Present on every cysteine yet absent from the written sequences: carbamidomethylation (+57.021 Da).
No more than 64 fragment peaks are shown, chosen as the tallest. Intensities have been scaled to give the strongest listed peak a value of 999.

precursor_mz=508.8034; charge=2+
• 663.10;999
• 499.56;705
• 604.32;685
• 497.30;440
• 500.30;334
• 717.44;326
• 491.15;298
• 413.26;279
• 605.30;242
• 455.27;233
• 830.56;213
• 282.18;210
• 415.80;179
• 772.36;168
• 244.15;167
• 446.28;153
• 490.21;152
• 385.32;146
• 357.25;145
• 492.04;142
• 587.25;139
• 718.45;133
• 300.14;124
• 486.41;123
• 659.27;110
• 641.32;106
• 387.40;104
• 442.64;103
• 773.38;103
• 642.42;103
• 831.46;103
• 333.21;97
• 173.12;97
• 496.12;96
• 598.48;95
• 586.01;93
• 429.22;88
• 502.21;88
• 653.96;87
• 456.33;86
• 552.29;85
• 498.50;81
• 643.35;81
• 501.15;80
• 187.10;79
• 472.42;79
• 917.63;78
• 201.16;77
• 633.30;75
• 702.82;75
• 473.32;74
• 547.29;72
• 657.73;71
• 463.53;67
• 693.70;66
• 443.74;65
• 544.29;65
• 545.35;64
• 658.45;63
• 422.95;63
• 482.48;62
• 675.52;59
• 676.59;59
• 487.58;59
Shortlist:
#1 VSILGTIGEK (prob. 0.99)
Monoisotopic mass: 1015.5914 Da | Intensity explained: 39% | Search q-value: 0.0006 | Species: Chlamydomonas reinhardtii | Stretches of unproven order: G8-K10
Marked peaks:
  333.21 y3
  446.28 y4
  547.29 y5
  604.32 y6
  717.44 y7
  830.56 y8
  415.80 y8^2
  917.63 y9
  187.10 b2
  300.14 b3
  413.26 b4
  429.22 y4-17
  282.18 b3-18
  385.32 a4
  499.56 precursor-18^2
  605.30 y6 iso1
  718.45 y7 iso1
  831.46 y8 iso1

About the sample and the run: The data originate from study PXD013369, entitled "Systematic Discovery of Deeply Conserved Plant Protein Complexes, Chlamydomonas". In terms of species, the sample is from Chlamydomonas reinhardtii. Recorded for this sample: run type: fraction series; strain: UTEX 2337 (cell wall-less); material: whole cells; extract: nuclear extract (CelLytic PN kit); method: size exclusion fractionation (BioSep-SEC-s4000), Orbitrap Fusion; fraction: 27. The digesting enzyme was trypsin. Fragment m/z values are accurate only to about 0.5.